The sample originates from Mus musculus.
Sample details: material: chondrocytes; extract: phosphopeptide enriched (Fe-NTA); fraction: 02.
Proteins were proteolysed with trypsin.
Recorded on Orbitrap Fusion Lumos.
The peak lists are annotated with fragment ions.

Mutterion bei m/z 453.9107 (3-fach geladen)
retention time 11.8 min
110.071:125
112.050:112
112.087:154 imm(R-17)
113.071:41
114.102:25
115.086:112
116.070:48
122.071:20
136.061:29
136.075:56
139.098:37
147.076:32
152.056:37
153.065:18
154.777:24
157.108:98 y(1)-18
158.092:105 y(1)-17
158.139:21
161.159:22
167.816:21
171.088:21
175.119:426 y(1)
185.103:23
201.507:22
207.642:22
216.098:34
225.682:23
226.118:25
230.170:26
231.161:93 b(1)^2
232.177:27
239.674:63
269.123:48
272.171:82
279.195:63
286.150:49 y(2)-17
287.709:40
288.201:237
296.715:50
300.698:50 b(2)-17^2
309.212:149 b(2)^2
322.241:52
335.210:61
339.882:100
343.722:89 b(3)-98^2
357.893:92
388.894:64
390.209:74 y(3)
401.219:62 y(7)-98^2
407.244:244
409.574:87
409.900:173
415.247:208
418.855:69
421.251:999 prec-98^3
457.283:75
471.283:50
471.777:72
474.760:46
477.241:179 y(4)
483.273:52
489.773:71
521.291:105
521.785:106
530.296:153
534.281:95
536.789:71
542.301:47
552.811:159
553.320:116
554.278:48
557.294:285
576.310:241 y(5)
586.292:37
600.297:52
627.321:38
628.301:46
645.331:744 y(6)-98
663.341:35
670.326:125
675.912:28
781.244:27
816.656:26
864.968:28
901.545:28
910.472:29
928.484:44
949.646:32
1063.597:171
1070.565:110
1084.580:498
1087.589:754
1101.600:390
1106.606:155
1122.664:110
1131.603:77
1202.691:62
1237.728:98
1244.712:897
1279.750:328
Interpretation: (tmtpro)-RRS(ph)VSSQR, firm, 99%
PTMs: a TMTpro tag on the N-terminus and phosphorylation on S3; Calculated mass: 1358.7105 Da; Precursor mass error: -0.1 ppm; Share of listed intensity explained: 29%; Backbone bonds with an ion: 6 of 7; Measured neutral mass: 1358.710 Da; Order not fixed by the main ion series: S6-Q7